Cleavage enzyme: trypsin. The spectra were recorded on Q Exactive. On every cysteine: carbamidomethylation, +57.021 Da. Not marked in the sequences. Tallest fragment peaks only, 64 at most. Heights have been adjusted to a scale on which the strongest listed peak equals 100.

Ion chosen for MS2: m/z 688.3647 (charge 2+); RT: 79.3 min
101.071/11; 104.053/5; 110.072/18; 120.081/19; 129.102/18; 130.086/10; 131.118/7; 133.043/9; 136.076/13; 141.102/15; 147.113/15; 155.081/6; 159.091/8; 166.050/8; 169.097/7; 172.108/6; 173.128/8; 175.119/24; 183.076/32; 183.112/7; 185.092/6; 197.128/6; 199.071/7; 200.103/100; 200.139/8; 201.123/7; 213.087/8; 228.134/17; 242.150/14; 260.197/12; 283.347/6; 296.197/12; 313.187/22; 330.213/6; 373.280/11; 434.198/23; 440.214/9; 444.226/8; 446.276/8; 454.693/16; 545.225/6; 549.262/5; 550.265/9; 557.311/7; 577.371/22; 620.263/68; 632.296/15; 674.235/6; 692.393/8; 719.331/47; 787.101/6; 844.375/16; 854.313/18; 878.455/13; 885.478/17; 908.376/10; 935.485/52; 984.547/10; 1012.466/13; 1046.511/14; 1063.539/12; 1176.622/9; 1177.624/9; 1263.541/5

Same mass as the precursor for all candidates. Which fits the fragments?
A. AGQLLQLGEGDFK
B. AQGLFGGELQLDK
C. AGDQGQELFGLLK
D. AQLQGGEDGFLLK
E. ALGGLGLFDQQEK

Option D: AQLQGGEDGFLLK.

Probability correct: 99%
Annotated peaks:
  147.113 y1+
  260.197 y2+
  373.280 y3+
  577.371 y5+
  692.393 y6+
  878.455 y8+
  935.485 y9+
  1063.539 y10+
  1176.622 y11+
  200.103 b2+
  313.187 b3+
  129.102 y1-H2O+
  130.086 y1-NH3+
  1046.511 y10-NH3+
  183.076 b2-NH3+
  172.108 a2+
  101.071 imm(Q)
  120.081 imm(F)
  1177.624 y11+ 13C